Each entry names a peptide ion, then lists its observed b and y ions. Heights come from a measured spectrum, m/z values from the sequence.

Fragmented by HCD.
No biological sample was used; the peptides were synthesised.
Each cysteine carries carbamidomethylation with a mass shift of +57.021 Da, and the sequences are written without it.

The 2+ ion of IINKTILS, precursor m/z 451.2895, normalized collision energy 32
106.050/410 "y1", 219.134/290 "y2"
227.175/440 "b2", 341.218/100 "b3"
469.313/240 "b4", 561.361/170 "y5"
570.361/999 "b5", 675.404/619 "y6"
683.445/470 "b6", 788.488/150 "y7"

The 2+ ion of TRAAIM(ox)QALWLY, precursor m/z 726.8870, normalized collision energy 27
182.081/120 "y1", 258.156/20 "b2"
295.165/360 "y2", 394.708/70 "b7²⁺"
400.230/20 "b4", 430.226/330 "b8²⁺"
481.245/60 "y3", 486.768/190 "b9²⁺"
513.314/50 "b5", 579.808/579 "b10²⁺"
636.350/190 "b11²⁺", 660.350/50 "b6"
788.408/70 "b7", 859.445/270 "b8"
972.530/999 "b9", 1158.609/659 "b10"
1271.693/50 "b11"

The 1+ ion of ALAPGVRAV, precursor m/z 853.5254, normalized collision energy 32
185.128/214 "b2", 256.166/166 "b3"
345.224/143 "y3", 410.240/309 "b5"
444.293/71 "y4", 509.308/285 "b6"
598.367/880 "y6", 665.409/999 "b7"
669.404/190 "y7", 736.446/357 "b8"

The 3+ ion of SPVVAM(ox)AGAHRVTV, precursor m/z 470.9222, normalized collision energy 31
110.071/60 "imm H", 118.086/40 "y1"
185.092/559 "b2", 219.134/120 "y2"
284.160/270 "b3", 306.185/80 "y5²⁺"
370.214/80 "y7²⁺", 383.229/70 "b4"
405.733/100 "y8²⁺", 454.266/50 "b5"
474.303/120 "y4", 479.250/290 "y9²⁺"
514.769/809 "y10²⁺", 564.303/999 "y11²⁺"
611.362/270 "y5", 613.837/509 "y12²⁺"
662.364/80 "y13²⁺", 682.399/170 "y6"
739.421/460 "y7", 810.458/509 "y8"
957.493/80 "y9", 1028.531/120 "y10"

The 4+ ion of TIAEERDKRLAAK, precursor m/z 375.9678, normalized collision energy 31
147.113/180 "y1", 215.139/90 "b2"
218.150/40 "y2", 279.690/20 "y5²⁺"
289.187/10 "y3", 343.737/999 "y6²⁺"
362.884/70 "y9³⁺", 402.271/20 "y4"
405.898/30 "y10³⁺", 429.577/639 "y11³⁺"
467.272/110 "y12³⁺", 479.301/30 "y8²⁺"
543.823/80 "y9²⁺", 558.372/100 "y5"
608.344/90 "y10²⁺", 643.862/210 "y11²⁺"
686.467/10 "y6"

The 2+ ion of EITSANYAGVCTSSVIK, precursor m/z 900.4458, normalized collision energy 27
147.113/130 "y1", 243.134/240 "b2"
260.197/110 "y2", 344.182/110 "b3"
359.265/60 "y3", 431.214/50 "b4"
446.297/120 "y4", 502.251/20 "b5"
533.329/90 "y5", 616.294/70 "b6"
634.377/110 "y6", 779.357/200 "b7"
794.408/509 "y7", 850.394/80 "b8"
893.476/140 "y8", 907.416/30 "b9"
950.498/959 "y9", 1006.484/20 "b10"
1021.535/999 "y10", 1184.598/430 "y11"
1298.641/569 "y12", 1369.678/170 "y13"
1456.710/190 "y14", 1557.758/110 "y15"